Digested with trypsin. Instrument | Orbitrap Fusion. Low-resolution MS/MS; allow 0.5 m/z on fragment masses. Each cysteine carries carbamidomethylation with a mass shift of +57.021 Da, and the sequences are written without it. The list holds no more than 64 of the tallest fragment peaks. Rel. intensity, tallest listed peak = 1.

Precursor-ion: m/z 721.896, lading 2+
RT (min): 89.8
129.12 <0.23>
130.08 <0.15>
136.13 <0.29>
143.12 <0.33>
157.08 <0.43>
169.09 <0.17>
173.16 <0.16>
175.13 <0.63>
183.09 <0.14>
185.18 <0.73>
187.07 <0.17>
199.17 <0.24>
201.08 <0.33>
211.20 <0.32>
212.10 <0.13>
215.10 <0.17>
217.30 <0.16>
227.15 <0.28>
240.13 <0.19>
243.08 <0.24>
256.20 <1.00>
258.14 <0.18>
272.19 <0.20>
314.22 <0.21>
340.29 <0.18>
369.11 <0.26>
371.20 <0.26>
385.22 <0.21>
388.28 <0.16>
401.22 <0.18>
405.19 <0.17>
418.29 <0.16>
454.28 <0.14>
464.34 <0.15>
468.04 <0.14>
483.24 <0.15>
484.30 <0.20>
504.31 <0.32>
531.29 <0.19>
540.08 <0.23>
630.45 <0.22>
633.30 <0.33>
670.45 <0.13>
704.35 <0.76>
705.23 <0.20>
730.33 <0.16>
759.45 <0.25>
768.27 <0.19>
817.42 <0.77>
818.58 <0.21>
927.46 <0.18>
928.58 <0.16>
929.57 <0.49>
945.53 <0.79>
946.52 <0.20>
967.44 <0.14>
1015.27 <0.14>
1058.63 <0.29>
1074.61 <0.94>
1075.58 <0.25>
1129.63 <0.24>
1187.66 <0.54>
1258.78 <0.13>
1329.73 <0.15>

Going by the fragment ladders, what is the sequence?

The precursor ion (m/z 721.896, charge 2+) has a neutral mass of 1441.777 Da.

y series | from C-terminus | start H2O + H+ (19.018):
y1 175.13: +156.11 = R
y3 405.19: +230.06 = a gap that could be D + D, or E + T, or M + V
y4 504.31: +99.12 = V
y5 633.30: +128.99 = E
y6 704.35: +71.05 = A
y7 817.42: +113.07 = L/I
y8 945.53: +128.11 = K/Q
y9 1074.61: +129.08 = E
y10 1187.66: +113.05 = L/I
From the end of the y ladder to the whole peptide (MH+): 255.12 = a gap that could be R + V

b ladder, read from the N-terminal end, beginning with a proton (1.007):
b2 143.12: +142.11 = possibly A + A
b3 256.20: +113.08 = L/I

Putting the steps together: (142.11 Da)LLE(K/Q)LAEV(230.06 Da)R. This is not a full sequence. I and L are not distinguished.

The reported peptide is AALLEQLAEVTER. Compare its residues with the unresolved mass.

AA accounts for the 142.11 gap (calc. 142.074).
TE accounts for the 230.06 gap (calc. 230.090).
The whole peptide comes to 1441.778 Da, against 1441.777 measured.

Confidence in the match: 99%
What each peak is:
175.13 y1
405.19 y3
504.31 y4
633.30 y5
704.35 y6
817.42 y7
945.53 y8
1074.61 y9
1187.66 y10
143.12 b2
256.20 b3
157.08 y1-18
388.28 y3-17
705.23 y6 isotope
818.58 y7 isotope
946.52 y8 isotope
1075.58 y9 isotope